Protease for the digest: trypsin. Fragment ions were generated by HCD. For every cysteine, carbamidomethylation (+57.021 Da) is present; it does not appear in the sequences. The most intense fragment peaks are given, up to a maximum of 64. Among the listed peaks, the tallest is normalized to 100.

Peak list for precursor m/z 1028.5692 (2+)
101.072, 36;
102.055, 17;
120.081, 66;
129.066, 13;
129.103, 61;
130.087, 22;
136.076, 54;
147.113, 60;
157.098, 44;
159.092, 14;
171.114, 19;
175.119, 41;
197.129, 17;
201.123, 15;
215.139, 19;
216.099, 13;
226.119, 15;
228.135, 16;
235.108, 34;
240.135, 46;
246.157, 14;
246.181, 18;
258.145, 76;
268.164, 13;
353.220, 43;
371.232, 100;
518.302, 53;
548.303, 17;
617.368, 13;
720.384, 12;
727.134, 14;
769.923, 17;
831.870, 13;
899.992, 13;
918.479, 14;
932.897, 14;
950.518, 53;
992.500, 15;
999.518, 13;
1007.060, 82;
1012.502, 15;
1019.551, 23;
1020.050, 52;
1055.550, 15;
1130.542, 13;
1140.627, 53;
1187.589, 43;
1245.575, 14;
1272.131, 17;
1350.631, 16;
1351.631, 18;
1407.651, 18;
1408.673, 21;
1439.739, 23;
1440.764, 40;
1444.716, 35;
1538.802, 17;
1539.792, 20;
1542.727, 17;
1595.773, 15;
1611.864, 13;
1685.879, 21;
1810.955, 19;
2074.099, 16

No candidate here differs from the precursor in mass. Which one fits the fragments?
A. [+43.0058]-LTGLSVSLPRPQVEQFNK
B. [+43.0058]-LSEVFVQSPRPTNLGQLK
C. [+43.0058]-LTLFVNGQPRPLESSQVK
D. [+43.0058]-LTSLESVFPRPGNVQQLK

The answer is [+43.0058]-LTLFVNGQPRPLESSQVK, option C. Matched fragment ions of the b and y series: 5 for A, 4 for B, 17 for C and 5 for D.

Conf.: 99%
Fragment assignments:
b3: 371.232
b2: 258.145
Imm-F: 120.081
a1: 129.103
y1: 147.113
y17^2: 950.518
y10: 1140.627
b4: 518.302
precursor-17^2: 1020.050
b2-18: 240.135
b1: 157.098
b3-18: 353.220
Imm-Q: 101.072
y13: 1439.739
precursor-18^2: 1019.551
y1-17: 130.087
y15: 1685.879
b16: 1810.955
int(TL): 215.139
y2: 246.181
y5: 548.303
y14^2: 769.923
y14: 1538.802
int(TL-18): 197.129
Imm-E: 102.055
int(QV): 228.135
int(QP): 226.119
int(SQ): 216.099
b5: 617.368
y16^2: 899.992
y13^2: 720.384